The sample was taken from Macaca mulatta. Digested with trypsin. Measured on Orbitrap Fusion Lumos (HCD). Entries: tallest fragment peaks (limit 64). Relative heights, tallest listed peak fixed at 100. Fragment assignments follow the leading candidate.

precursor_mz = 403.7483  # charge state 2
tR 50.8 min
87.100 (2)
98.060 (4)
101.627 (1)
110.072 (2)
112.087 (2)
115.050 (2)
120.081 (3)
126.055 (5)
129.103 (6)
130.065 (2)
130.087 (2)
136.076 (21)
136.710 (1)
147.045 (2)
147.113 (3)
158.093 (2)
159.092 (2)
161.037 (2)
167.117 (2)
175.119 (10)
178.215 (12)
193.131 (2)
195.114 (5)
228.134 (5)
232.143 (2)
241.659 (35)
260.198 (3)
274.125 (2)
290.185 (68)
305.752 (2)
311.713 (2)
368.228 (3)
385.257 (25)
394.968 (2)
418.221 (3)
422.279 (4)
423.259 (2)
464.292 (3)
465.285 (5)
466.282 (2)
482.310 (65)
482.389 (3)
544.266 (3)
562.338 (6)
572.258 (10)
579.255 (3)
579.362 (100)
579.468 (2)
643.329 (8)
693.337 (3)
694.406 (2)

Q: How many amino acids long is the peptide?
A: 8 amino acid residues.

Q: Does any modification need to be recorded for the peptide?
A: No.

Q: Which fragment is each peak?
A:
- immonium R-NH3, 112.087
- b2, 115.050
- y1-NH3, 158.093
- int(PP-CO), 167.117
- y1, 175.119
- int(PP), 195.114
- b3, 228.134
- y4^2, 241.659
- y5^2, 290.185
- y3-NH3, 368.228
- y3, 385.257
- y4-NH3, 465.285
- y4, 482.310
- y5-NH3, 562.338
- y5, 579.362

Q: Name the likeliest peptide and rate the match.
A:
1) GGLPPPLR 99%

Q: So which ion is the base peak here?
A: Peak m/z 579.362 -> y5: the last 5 residues (PPPLR), charge 1+.

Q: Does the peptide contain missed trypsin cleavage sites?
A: No site was missed.

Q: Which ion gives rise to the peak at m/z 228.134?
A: Peak at m/z 228.134, assigned b3: the first 3 residues (GGL), charge 1+.